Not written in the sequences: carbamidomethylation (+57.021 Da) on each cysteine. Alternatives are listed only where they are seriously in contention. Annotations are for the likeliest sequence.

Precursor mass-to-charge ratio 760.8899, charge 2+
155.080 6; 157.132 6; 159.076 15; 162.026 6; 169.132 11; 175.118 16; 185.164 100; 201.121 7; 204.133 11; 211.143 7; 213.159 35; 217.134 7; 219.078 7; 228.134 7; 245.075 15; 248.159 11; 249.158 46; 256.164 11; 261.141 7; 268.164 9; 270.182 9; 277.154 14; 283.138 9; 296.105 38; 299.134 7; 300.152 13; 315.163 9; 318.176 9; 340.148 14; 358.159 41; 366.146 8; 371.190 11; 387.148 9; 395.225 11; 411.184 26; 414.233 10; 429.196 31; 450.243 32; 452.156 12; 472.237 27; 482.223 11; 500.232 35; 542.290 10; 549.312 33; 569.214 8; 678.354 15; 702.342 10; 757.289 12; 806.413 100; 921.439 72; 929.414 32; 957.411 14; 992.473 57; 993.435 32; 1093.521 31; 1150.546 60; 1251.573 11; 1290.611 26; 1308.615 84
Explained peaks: 806.413 = y8; 185.164 = a2; 1308.615 = y14; 921.439 = y9; 1150.546 = y12; 992.473 = y10; 213.159 = b2; 549.312 = y5; 450.243 = y4; 1093.521 = y11; 1290.611 = y14-H2O; 175.118 = y1; 159.076 = internal GT; 678.354 = y6; 300.152 = internal AEV; 702.342 = y15-H2O^2+; 270.182 = b3
Proposed sequence: VIGTGTADGAEVGFAR (confidence 0.99)
Modifications: none; Chemical formula: C65H105N19O23; Precursor mass error: +1.4 ppm; Matched intensity: 53%; Bond coverage: 11 of 15; Precursor neutral mass: 1519.765 Da; Residues the ladder does not order: V1-I2, G9-A10, G13-A15

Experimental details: Peptides were produced with trypsin as the protease. Acquisition was done on Q Exactive.